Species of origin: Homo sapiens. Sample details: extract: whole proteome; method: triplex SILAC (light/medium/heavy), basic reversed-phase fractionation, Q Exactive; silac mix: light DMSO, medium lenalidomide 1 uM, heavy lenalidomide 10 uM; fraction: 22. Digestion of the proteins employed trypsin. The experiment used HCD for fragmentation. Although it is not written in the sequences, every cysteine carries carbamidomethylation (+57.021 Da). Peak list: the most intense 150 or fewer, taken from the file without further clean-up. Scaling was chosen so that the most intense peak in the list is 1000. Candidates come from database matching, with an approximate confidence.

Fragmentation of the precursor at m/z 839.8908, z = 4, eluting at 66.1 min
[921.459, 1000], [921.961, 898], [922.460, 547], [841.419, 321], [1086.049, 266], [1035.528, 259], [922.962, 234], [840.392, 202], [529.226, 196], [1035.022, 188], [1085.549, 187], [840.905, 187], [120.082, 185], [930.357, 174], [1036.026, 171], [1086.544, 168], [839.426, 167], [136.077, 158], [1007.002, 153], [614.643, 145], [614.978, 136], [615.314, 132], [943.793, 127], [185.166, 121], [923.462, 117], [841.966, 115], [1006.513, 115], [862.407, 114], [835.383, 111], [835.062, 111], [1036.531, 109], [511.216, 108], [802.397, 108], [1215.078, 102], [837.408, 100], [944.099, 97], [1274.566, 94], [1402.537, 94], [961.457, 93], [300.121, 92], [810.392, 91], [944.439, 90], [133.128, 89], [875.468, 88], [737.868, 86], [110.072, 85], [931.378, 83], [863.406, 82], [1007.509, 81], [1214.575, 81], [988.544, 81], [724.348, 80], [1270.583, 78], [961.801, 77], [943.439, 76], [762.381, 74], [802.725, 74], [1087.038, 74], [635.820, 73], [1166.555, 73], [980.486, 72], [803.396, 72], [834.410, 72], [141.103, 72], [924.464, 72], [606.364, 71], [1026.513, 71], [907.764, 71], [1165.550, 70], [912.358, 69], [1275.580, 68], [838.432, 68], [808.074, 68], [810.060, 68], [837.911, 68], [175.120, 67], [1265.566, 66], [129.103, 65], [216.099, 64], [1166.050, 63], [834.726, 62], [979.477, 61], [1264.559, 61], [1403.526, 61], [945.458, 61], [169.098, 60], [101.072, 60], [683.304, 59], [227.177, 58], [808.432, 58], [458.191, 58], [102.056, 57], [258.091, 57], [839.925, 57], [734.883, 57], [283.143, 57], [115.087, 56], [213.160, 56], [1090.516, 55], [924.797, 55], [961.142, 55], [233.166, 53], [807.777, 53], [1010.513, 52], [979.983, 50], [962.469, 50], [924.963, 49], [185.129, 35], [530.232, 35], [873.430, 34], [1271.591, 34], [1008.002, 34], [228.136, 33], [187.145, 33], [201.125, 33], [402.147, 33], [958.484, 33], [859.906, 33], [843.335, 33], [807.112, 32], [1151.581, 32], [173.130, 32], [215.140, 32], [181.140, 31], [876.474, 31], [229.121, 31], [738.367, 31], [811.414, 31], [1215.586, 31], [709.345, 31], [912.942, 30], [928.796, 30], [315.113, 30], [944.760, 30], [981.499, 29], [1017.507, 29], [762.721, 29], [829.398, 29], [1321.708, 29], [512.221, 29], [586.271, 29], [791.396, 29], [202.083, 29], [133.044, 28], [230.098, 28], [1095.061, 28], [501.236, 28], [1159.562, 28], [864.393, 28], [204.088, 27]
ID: APSDSAPGCSPCTGGLPANIQLDIDGDRETER
Confidence: 98%
Monoisotopic mass: 3355.5045 Da | Share of listed intensity explained: 52% | Source protein: Ras GTPase-activating protein 3 (RASA3, Q14644) | Location: 701-732 | Protein's organism: Homo sapiens | Measured neutral mass: 3355.534 Da
What each peak is:
- Q immonium, 101.072
- E immonium, 102.056
- C(cam) immonium, 133.044
- a2, 141.103
- b2, 169.098
- y1, 175.120
- int LD-CO, 201.125
- int TGG, 216.099
- a3, 228.136
- int LD, 229.121
- int PC-CO, 230.098
- int PC, 258.091
- int PAN, 283.143
- int PSD, 300.121
- int PGC, 315.113
- int PGCS, 402.147
- b5, 458.191
- a6, 501.236
- b6-H2O, 511.216
- b6-H2O iso1, 512.221
- b6, 529.226
- b6 iso1, 530.232
- int PCTGGL, 586.271
- y16³⁺, 614.643
- y16³⁺ iso1, 614.978
- y16³⁺ iso2, 615.314
- b8, 683.304
- precursor-H2O⁴⁺, 835.383
- y14²⁺, 837.408
- y14²⁺ iso1, 837.911
- b9, 843.335
- y7, 862.407
- y7 iso1, 863.406
- b10-H2O, 912.358
- y16-NH3²⁺, 912.942
- y16²⁺, 921.459
- y16²⁺ iso1, 921.961
- y16²⁺ iso2, 922.460
- y16²⁺ iso3, 922.962
- b10, 930.357
- y26³⁺, 943.439
- y18²⁺, 1006.513
- y19-NH3²⁺, 1026.513
- y19²⁺, 1035.022
- y19²⁺ iso1, 1035.528
- y19²⁺ iso2, 1036.026
- y19²⁺ iso3, 1036.531
- y20²⁺, 1085.549
- y20²⁺ iso1, 1086.049
- y20²⁺ iso2, 1086.544
- y20²⁺ iso3, 1087.038
- y9, 1090.516
- y21²⁺, 1165.550
- y21²⁺ iso1, 1166.050
- y21²⁺ iso2, 1166.555
- b15, 1402.537